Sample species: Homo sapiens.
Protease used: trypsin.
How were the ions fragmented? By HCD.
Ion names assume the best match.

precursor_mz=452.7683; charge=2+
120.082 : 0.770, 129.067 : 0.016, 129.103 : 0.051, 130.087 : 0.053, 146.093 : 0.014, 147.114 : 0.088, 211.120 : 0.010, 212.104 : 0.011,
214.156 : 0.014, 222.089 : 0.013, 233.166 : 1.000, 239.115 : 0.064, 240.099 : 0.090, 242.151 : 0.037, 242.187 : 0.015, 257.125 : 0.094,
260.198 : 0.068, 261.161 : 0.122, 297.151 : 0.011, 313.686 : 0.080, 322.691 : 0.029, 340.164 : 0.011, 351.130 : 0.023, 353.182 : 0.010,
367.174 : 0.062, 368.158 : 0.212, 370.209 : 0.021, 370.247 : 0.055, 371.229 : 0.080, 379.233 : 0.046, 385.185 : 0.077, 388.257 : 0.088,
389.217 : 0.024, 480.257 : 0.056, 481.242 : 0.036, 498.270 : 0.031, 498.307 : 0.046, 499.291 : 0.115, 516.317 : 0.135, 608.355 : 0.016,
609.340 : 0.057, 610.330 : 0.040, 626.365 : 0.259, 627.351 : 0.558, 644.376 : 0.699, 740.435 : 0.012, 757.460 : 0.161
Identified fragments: y1 (147.114), y2 (260.198), y3 (388.257), y4 (516.317), y5 (644.376), y5^2+ (322.691), y6 (757.460), y6^2+ (379.233), b2 (261.161), b3 (389.217), y1-H2O (129.103), y1-NH3 (130.087), y2-H2O (242.187), y3-H2O (370.247), y3-NH3 (371.229), y4-H2O (498.307), y4-NH3 (499.291), y5-NH3 (627.351), y6-NH3 (740.435), a2 (233.166), IQ-CO internal (214.156), IQ internal (242.151), QQ internal (257.125), IQQ internal (370.209), QQQ internal (385.185), IQQQ internal (498.270), imm F (120.082)
Plausible peptides:
* FIQQQLK (99%)
Molecular formula: C42H69N11O11
Calculated mass: 903.5178 Da
Error: +4.7 ppm